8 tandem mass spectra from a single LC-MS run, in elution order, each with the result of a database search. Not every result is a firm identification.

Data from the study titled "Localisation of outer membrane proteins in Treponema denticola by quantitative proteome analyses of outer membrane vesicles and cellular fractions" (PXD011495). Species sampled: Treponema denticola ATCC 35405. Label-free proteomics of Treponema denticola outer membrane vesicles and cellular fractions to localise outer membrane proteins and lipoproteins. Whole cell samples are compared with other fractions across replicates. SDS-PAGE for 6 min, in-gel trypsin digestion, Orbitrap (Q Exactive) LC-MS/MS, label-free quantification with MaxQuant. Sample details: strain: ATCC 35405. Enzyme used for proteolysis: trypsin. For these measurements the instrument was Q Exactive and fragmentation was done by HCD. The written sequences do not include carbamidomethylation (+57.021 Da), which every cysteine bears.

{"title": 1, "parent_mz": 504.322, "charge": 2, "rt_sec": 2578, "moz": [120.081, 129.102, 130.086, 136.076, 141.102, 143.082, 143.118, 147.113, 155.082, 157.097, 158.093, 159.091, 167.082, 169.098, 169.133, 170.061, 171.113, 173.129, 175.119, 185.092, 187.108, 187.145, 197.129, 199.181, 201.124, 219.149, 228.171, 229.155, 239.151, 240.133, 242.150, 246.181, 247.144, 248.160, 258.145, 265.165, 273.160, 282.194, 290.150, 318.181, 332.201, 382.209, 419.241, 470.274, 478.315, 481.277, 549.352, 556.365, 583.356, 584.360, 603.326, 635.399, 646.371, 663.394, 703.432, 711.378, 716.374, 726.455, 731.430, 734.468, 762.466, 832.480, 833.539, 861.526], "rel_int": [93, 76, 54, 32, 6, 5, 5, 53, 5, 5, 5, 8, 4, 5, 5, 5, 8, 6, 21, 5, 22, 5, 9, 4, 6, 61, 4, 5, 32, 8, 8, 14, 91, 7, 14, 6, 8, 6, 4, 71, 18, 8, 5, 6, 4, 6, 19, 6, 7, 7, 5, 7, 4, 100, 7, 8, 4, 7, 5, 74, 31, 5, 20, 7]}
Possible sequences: {"(+26.02)-VRPVANVVK": 0.75, "something unlisted": 0.25}
Annotated peaks: y1 +K at 147.113 | y2 +V at 246.181 | y7 at 726.455 | b2 +(+26.02)-VR at 282.194 | b4 +PV at 478.315 | b5 +A at 549.352 | b6 +N at 663.394 | b6^2 at 332.201 | b7 +V at 762.466 | b8 +V at 861.526 | y1-18 at 129.102 | y1-17 at 130.086 | y2-18 at 228.171 | y2-17 at 229.155 | b2-17 at 265.165 | b6-17 at 646.371 | a6 at 635.399 | a7 at 734.468 | a8 at 833.539 | internal PVAN at 382.209 | internal PVANV at 481.277

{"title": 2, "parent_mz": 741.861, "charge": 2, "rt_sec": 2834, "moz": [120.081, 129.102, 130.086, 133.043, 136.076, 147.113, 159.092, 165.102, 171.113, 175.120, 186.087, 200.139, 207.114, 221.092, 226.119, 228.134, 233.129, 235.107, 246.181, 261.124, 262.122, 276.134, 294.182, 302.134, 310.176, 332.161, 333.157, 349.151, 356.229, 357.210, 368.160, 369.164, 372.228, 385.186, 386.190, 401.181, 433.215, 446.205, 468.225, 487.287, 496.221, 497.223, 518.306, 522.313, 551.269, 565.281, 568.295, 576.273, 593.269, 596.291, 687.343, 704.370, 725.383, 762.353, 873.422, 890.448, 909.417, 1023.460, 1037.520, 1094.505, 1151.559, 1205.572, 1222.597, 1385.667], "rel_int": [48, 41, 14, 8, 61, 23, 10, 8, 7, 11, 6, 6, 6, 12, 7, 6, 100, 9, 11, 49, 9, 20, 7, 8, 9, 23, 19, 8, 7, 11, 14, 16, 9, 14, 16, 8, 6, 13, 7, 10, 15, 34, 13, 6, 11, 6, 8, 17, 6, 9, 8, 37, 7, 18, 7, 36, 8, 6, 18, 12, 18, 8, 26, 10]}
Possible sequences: {"PYANFWGETNRK": 0.99}
Elemental formula: C68H95N19O19
Theoretical neutral mass: 1481.7052 Da
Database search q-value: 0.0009
Organism: Treponema denticola
Annotated peaks: y1 +K at 147.113 | y4 +TNR at 518.306 | y6 +GE at 704.370 | y7 +W at 890.448 | y8 +F at 1037.520 | y9 +N at 1151.559 | y10 +A at 1222.597 | y11 +Y at 1385.667 | b2 +PY at 261.124 | b3 +A at 332.161 | b4 +N at 446.205 | b5 +F at 593.269 | y1-18 at 129.102 | y1-17 at 130.086 | y6-17 at 687.343 | y7-17 at 873.422 | y10-17 at 1205.572 | a2 at 233.129 | a5 at 565.281 | internal AN at 186.087 | internal YA-28 at 207.114 | internal YA at 235.107 | internal ANF at 333.157 | internal YAN at 349.151 | internal YANF at 496.221 | imm F at 120.081 | imm Y at 136.076 | imm W at 159.092

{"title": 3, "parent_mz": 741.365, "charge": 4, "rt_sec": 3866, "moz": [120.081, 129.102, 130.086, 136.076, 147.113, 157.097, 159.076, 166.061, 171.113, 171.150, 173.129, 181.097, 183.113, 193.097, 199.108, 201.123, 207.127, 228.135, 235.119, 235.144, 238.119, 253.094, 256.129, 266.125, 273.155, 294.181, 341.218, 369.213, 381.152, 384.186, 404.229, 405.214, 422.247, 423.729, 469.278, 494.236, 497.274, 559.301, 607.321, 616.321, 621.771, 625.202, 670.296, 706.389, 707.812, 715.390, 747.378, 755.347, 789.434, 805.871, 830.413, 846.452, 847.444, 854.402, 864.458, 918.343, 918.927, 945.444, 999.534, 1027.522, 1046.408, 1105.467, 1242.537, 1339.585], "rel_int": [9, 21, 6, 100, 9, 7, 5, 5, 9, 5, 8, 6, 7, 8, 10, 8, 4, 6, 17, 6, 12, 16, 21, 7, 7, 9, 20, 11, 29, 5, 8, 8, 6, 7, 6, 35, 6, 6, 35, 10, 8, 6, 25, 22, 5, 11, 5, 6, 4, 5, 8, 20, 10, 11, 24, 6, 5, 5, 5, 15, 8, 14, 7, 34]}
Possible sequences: {"DHQILVTGYVGAPTGLPHCDDVGHQFK with an M+1 precursor": 0.99}
Elemental formula: C131H197N37O40S
Theoretical neutral mass: 2960.4239 Da
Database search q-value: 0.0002
Organism: Treponema denticola
Annotated peaks: y1 +K at 147.113 | y2 +F at 294.181 | y4 +HQ at 559.301 | y5 +G at 616.321 | y6 +V at 715.390 | y7 +D at 830.413 | y8 +D at 945.444 | y9 +C at 1105.467 | y10 +H at 1242.537 | y10^2 at 621.771 | y11 +P at 1339.585 | y11^2 at 670.296 | y13^2 +GL at 755.347 | y14^2 +T at 805.871 | y15^2 +P at 854.402 | b2 +DH at 253.094 | b3 +Q at 381.152 | b4 +I at 494.236 | b5 +L at 607.321 | b6 +V at 706.389 | b8 +TG at 864.458 | b9 +Y at 1027.522 | y1-18 at 129.102 | y1-17 at 130.086 | y3-18 at 404.229 | y3-17 at 405.214 | b7-18 at 789.434 | b8-18 at 846.452 | b8-18^2 at 423.729 | a9 at 999.534 | internal VG at 157.097 | internal TG at 159.076 | internal GL at 171.113 | internal VT-28 at 173.129 | internal PT-18 at 181.097 | internal VT-18 at 183.113 | internal PT at 199.108 | internal VT at 201.123 | internal VGA at 228.135 | internal PH at 235.119 | internal PTG-18 at 238.119 | internal PTG at 256.129 | internal HQ at 266.125 | internal PTGL at 369.213 | internal PHCDD at 625.202 | imm F at 120.081 | imm Y at 136.076

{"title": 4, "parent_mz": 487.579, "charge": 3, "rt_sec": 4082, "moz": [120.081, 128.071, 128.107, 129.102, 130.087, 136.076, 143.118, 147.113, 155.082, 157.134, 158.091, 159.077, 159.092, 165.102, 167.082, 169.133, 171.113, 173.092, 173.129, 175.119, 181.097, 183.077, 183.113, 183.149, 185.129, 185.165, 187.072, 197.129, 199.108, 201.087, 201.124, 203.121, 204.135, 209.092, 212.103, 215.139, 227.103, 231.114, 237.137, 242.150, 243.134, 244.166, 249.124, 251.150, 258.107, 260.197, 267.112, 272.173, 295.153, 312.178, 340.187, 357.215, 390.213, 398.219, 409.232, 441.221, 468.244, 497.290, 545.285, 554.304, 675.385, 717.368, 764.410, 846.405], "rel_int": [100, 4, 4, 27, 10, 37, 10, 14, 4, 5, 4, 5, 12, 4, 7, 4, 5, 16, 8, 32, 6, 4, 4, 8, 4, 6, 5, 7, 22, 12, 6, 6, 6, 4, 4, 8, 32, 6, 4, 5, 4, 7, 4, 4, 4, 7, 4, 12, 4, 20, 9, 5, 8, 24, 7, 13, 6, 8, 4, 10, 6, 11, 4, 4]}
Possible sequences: {"(+26.02)-EALQFEYIEHR": 0.80, "something unlisted": 0.20}
Annotated peaks: y1 +R at 175.119 | y2 +H at 312.178 | y3 +E at 441.221 | y4 +I at 554.304 | y5 +Y at 717.368 | y6 +E at 846.405 | b2 +(+26.02)-EA at 227.103 | b3 +L at 340.187 | b4 +Q at 468.244 | y1-17 at 158.091 | y2-17 at 295.153 | b2-18 at 209.092 | a1 at 128.071 | a2 at 199.108 | internal AL-28 at 157.134 | internal AL at 185.129 | internal IE-28 at 215.139 | internal LQ at 242.150 | internal IE at 243.134 | imm F at 120.081 | imm Y at 136.076

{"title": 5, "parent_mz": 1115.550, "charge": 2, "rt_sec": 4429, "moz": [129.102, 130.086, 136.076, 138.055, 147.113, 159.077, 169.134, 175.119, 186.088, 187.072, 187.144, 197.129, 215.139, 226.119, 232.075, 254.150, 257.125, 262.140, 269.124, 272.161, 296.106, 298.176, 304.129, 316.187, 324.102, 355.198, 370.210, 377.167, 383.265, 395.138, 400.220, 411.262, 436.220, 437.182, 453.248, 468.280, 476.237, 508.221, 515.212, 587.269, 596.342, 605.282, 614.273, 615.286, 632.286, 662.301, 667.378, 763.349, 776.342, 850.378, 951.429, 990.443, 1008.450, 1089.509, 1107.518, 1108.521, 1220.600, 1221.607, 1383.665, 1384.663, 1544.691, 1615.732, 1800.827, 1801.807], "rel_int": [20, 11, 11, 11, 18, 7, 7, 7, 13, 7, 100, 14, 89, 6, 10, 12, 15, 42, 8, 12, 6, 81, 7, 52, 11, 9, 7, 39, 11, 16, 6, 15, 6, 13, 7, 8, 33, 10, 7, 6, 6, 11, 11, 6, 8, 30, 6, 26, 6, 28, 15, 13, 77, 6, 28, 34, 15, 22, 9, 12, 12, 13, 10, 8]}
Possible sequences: {"TLTIGQACYLVGTSTGEVDDK with an M+2 precursor": 0.99}
Elemental formula: C94H154N24O36S
Theoretical neutral mass: 2227.0678 Da
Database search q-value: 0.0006
Organism: Treponema denticola
Annotated peaks: y1 +K at 147.113 | y2 +D at 262.140 | y3 +D at 377.167 | y4 +V at 476.237 | y5 +E at 605.282 | y6 +G at 662.301 | y7 +T at 763.349 | y8 +S at 850.378 | y9 +T at 951.429 | y10 +G at 1008.450 | y11 +V at 1107.518 | y12 +L at 1220.600 | y13 +Y at 1383.665 | b2 +TL at 215.139 | b3 +T at 316.187 | y1-18 at 129.102 | y1-17 at 130.086 | y5-18 at 587.269 | y10-18 at 990.443 | y11-18 at 1089.509 | b2-18 at 197.129 | b3-18 at 298.176 | b4-18 at 411.262 | b5-18 at 468.280 | b6-18 at 596.342 | b7-18 at 667.378 | a2 at 187.144 | internal GT at 159.077 | internal GQ at 186.088 | internal GE at 187.072 | internal AC at 232.075 | internal TIG-18 at 254.150 | internal GQA at 257.125 | internal TIG at 272.161 | internal CY-28 at 296.106 | internal CY at 324.102 | internal IGQA at 370.210 | internal ACY at 395.138 | internal TIGQ at 400.220 | internal ACYL at 508.221 | imm Y at 136.076 | y11 isotope at 1108.521 | y12 isotope at 1221.607 | y13 isotope at 1384.663

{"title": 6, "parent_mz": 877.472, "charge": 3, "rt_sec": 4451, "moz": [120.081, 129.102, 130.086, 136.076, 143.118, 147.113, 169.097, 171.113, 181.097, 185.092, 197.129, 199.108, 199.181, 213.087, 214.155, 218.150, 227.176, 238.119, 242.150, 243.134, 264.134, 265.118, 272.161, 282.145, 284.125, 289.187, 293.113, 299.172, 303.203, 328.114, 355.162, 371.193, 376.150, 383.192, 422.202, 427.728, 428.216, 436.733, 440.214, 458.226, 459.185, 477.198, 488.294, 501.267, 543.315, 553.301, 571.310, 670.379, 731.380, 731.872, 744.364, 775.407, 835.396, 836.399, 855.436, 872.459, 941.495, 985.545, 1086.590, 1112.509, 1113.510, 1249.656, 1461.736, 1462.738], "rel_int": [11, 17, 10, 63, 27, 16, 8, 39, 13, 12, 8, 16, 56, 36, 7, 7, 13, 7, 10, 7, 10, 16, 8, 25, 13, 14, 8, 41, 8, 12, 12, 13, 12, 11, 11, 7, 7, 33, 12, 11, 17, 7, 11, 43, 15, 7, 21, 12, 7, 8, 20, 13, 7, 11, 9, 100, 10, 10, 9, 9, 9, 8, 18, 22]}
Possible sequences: {"IIPTTTGIVGVDPDYTLPGTEANRK with an M+2 precursor": 0.90}
Elemental formula: C116H190N30O39
Theoretical neutral mass: 2627.3806 Da
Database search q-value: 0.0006
Organism: Treponema denticola
Annotated peaks: y1 +K at 147.113 | y4 +ANR at 488.294 | y7 +GTE at 775.407 | y8 +P at 872.459 | y8^2 at 436.733 | y9 +L at 985.545 | y10 +T at 1086.590 | y11 +Y at 1249.656 | y13 +PD at 1461.736 | b2 +II at 227.176 | y1-18 at 129.102 | y1-17 at 130.086 | y8-17 at 855.436 | y8-18^2 at 427.728 | y8-17^2 at 428.216 | a2 at 199.181 | internal TGI at 272.161 | internal DPD at 328.114 | internal VGVD at 371.193 | internal PDY at 376.150 | internal PTTTG at 458.226 | internal PDYT at 477.198 | internal PTTTGI at 571.310 | imm Y at 136.076 | y13 isotope at 1462.738

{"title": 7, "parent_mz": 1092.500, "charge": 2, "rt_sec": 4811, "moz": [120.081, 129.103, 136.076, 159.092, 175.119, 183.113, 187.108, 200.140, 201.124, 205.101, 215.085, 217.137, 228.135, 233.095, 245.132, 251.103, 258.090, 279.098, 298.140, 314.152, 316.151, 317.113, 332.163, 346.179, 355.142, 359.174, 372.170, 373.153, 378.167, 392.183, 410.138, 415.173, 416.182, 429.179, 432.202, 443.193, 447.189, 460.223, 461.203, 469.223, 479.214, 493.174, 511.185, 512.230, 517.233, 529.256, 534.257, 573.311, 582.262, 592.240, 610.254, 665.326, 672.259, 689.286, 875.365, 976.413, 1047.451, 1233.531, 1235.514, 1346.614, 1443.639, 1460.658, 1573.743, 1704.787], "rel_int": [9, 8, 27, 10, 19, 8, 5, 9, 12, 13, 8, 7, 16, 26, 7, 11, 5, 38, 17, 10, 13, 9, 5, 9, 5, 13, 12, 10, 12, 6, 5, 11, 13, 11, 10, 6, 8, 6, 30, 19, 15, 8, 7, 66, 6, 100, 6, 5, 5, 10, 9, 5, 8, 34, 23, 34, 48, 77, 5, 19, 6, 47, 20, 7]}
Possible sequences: {"YDVTMINIWATWCPPCR with an M+1 precursor": 0.99}
Elemental formula: C98H143N25O26S3
Theoretical neutral mass: 2181.9798 Da
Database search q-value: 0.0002
Organism: Treponema denticola
Annotated peaks: y1 +R at 175.119 | y3 +PC at 432.202 | y4 +P at 529.256 | y5 +C at 689.286 | y6 +W at 875.365 | y7 +T at 976.413 | y8 +A at 1047.451 | y9 +W at 1233.531 | y10 +I at 1346.614 | y11 +N at 1460.658 | y12 +I at 1573.743 | y13 +M at 1704.787 | b2 +YD at 279.098 | b3 +V at 378.167 | b4 +T at 479.214 | b5 +M at 610.254 | y3-17 at 415.173 | y4-17 at 512.230 | y5-17 at 672.259 | y11-17 at 1443.639 | b4-18 at 461.203 | b5-18 at 592.240 | a2 at 251.103 | a5 at 582.262 | internal VT-18 at 183.113 | internal IN-28 at 200.140 | internal VT at 201.124 | internal TM-28 at 205.101 | internal TM-18 at 215.085 | internal MI-28 at 217.137 | internal IN at 228.135 | internal TM at 233.095 | internal MI at 245.132 | internal CP at 258.090 | internal DVT-18 at 298.140 | internal VTM-18 at 314.152 | internal DVT at 316.151 | internal VTM at 332.163 | internal TMI at 346.179 | internal CPP at 355.142 | internal MIN at 359.174 | internal DVTM at 447.189 | internal TMIN at 460.223 | imm Y at 136.076 | imm W at 159.092

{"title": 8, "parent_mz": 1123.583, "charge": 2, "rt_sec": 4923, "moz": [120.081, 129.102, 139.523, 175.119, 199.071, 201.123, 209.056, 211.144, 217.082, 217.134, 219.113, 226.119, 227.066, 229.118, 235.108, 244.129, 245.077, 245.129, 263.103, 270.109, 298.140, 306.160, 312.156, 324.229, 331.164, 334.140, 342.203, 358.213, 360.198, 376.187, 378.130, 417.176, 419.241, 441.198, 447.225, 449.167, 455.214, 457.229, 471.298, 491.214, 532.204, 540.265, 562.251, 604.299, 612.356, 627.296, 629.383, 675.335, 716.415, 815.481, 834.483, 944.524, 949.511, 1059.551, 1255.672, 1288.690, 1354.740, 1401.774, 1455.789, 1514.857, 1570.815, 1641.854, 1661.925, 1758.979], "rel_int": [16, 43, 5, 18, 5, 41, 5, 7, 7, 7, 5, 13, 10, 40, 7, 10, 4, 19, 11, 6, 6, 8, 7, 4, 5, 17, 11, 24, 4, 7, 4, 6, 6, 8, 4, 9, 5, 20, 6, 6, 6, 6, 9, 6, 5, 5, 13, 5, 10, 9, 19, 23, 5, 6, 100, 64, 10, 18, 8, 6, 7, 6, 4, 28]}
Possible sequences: {"DILDFADTVPVDEVSPIIMR with an M+1 precursor": 0.99}
Elemental formula: C100H161N23O33S
Theoretical neutral mass: 2244.1348 Da
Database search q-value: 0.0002
Organism: Treponema denticola
Annotated peaks: y1 +R at 175.119 | y2 +M at 306.160 | y3 +I at 419.241 | y5 +PI at 629.383 | y6 +S at 716.415 | y7 +V at 815.481 | y8 +E at 944.524 | y9 +D at 1059.551 | y11 +PV at 1255.672 | y12 +V at 1354.740 | y13 +T at 1455.789 | y14 +D at 1570.815 | y15 +A at 1641.854 | b2 +DI at 229.118 | b3 +L at 342.203 | b4 +D at 457.229 | b5 +F at 604.299 | b6 +A at 675.335 | y5-17 at 612.356 | a2 at 201.123 | internal DT-18 at 199.071 | internal PI at 211.144 | internal DT at 217.082 | internal FA at 219.113 | internal DE-18 at 227.066 | internal DF-28 at 235.108 | internal DE at 245.077 | internal DF at 263.103 | internal PVD at 312.156 | internal PII at 324.229 | internal DFA at 334.140 | internal LDF at 376.187 | internal PVDE at 441.198 | internal LDFA at 447.225 | internal DFAD at 449.167 | internal PVDEV at 540.265 | internal PVDEVS at 627.296 | imm F at 120.081